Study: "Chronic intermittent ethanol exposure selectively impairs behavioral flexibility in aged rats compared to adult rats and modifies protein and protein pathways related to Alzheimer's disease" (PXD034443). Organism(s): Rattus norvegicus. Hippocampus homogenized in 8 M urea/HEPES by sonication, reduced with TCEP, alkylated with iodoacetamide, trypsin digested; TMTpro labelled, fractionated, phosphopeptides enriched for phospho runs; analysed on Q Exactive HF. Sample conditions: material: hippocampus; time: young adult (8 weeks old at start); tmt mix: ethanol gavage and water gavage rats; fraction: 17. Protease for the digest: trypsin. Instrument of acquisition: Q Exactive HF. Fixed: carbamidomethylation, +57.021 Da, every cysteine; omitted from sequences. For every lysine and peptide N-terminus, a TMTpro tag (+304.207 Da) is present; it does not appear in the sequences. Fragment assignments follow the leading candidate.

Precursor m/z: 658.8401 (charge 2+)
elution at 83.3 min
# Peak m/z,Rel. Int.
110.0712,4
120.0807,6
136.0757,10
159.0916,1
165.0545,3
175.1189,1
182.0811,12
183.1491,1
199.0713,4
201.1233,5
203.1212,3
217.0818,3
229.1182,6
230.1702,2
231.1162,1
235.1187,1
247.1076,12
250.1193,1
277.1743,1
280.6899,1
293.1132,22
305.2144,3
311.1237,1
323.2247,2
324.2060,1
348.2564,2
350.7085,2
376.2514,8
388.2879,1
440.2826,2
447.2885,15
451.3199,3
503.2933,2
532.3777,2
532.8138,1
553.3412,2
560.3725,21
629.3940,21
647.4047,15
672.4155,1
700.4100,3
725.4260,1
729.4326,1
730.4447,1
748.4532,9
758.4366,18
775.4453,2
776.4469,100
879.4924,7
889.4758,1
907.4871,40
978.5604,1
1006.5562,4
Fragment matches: y1 +Y = 182.0811 | y2 +E = 311.1237 | b1 +A = 376.2514 | b2 +A = 447.2885 | b3 +L = 560.3725 | b4 +S = 647.4047 | b5 +E = 776.4469 | b6 +M = 907.4871 | b7 +V = 1006.5562 | y2-H2O = 293.1132 | b4-H2O = 629.3940 | b5-H2O = 758.4366 | b6-H2O = 889.4758 | a1 = 348.2564 | a3 = 532.3777 | a5 = 748.4532 | a6 = 879.4924 | a7 = 978.5604 | internal SE-H2O = 199.0713 | internal LS = 201.1233 | internal MV-CO = 203.1212 | internal SE = 217.0818 | internal VE = 229.1182 | internal MV = 231.1162 | imm(Y) = 136.0757 | tag ion = 305.2144
Plausible peptides:
1. AALSEMVEY (firm, 99%)
Mods: only the fixed ones
Chemical formula: C52[13C]7H94N10[15N]2O19S
Calculated monoisotopic mass: 1315.6654 Da
Bond coverage: 8 of 8
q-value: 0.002
Order taken from the database: none